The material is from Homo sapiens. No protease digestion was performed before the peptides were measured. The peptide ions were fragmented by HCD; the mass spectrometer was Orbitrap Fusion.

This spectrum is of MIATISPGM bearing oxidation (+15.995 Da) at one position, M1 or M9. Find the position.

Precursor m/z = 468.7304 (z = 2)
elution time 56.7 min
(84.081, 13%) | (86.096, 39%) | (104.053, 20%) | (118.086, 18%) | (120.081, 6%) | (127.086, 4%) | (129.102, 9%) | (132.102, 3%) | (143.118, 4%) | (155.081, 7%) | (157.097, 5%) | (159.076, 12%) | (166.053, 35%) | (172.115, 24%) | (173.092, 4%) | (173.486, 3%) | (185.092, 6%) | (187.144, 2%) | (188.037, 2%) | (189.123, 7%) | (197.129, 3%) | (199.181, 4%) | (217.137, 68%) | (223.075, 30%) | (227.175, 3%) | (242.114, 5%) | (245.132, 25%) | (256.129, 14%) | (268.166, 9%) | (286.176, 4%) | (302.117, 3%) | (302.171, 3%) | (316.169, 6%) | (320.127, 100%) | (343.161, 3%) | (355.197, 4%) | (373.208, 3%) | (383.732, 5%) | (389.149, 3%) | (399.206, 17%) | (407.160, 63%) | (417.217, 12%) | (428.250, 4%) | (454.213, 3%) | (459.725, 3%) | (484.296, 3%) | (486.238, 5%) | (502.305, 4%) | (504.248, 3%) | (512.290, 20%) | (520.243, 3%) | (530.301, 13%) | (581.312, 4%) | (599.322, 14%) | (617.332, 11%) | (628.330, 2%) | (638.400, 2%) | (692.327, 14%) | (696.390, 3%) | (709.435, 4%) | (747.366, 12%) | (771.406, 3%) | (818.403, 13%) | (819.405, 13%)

The modification is assigned to M9: MIATISPGM[Oxidation]. The assignment to M9 agrees with y1 at 166.053, y3 at 320.127 and y4 at 407.160, while the assignment to M1 does not.

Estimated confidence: high, 99%
Matched peaks:
m/z 166.053: y1
m/z 223.075: y2
m/z 320.127: y3
m/z 407.160: y4
m/z 520.243: y5
m/z 692.327: y7
m/z 245.132: b2
m/z 316.169: b3
m/z 417.217: b4
m/z 530.301: b5
m/z 617.332: b6
m/z 771.406: b8
m/z 159.076: y2-CH4SO
m/z 256.129: y3-CH4SO
m/z 302.117: y3-H2O
m/z 343.161: y4-CH4SO
m/z 389.149: y4-H2O
m/z 628.330: y7-CH4SO
m/z 399.206: b4-H2O
m/z 512.290: b5-H2O
m/z 599.322: b6-H2O
m/z 217.137: a2
m/z 502.305: a5
m/z 459.725: p-H2O^2+
m/z 127.086: internal PG-CO
m/z 155.081: internal PG
m/z 157.097: internal SP-CO
m/z 173.092: internal AT
m/z 185.092: internal SP
m/z 242.114: internal SPG
m/z 268.166: internal IAT-H2O
m/z 286.176: internal IAT
m/z 302.171: internal TIS
m/z 355.197: internal ISPG
m/z 373.208: internal ATIS
m/z 86.096: L/I immonium
m/z 104.053: M immonium